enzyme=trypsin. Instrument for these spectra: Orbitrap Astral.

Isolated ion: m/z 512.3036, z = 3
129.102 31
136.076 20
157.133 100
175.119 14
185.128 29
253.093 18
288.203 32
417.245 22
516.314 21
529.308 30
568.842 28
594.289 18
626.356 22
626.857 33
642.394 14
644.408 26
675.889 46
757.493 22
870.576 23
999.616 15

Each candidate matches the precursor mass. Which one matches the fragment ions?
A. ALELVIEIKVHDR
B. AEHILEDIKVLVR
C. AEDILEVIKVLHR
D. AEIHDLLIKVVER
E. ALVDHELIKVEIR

It is E, ALVDHELIKVEIR.

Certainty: 0.99
What each peak is: 157.133 = a2; 675.889 = y11++; 626.857 = y10++ iso1; 288.203 = y2; 185.128 = b2; 568.842 = y9++; 644.408 = y5; 870.576 = y7; 417.245 = y3; 626.356 = y10++; 757.493 = y6; 516.314 = y4; 253.093 = int DH; 999.616 = y8; 175.119 = y1